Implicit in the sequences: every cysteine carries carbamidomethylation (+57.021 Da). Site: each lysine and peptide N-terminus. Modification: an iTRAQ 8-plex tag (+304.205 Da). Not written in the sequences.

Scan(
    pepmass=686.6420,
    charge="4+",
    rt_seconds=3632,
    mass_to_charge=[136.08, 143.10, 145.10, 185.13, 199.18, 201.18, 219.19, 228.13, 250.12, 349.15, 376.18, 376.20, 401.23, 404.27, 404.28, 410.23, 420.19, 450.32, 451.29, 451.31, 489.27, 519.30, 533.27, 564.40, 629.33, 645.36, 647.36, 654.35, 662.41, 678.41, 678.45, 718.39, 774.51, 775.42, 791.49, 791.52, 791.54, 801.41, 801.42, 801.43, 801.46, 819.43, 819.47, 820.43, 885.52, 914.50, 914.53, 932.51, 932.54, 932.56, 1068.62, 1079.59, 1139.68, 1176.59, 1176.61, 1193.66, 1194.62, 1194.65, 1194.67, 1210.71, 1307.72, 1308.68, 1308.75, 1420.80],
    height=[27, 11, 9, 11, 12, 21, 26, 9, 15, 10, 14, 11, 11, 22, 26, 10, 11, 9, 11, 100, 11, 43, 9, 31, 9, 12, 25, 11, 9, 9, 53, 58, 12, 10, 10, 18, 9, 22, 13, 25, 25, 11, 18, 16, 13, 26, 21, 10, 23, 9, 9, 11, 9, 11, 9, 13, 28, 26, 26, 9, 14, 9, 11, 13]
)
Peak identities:
451.31,y1 +K
564.40,y2 +I
678.45,y3 +N
791.52,y4 +L
1068.62,y6 +NY
1139.68,y7 +A
1210.71,y8 +A
662.41,y9++ +L
404.28,b1 +V
519.30,b2 +D
647.36,b3 +Q
718.39,b4 +A
819.47,b5 +T
932.54,b6 +L
1079.59,b7 +F
1194.62,b8 +D
1307.72,b9 +L
1420.80,b10 +I
774.51,y4-NH3
1193.66,y8-NH3
801.43,b5-H2O
914.53,b6-H2O
1176.61,b8-H2O
185.13,int(LA)
228.13,int(LN)
376.18,int(LFD)
489.27,int(LFDL)
136.08,immonium Y
Suggested sequence: VDQATLFDLILAANYLNIK (prob. 99%)
Modified residues: only the fixed ones
Molecular formula: C113[13C]14H207N29[15N]2O35
Calculated monoisotopic mass: 2742.5781 Da
Share of listed intensity explained: 57%
Residues whose order the peaks leave open: N14-Y15

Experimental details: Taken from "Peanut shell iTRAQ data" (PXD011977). The sample was sourced from Arachis hypogaea. enzyme=trypsin. Tandem mass spectra were obtained on TripleTOF 5600.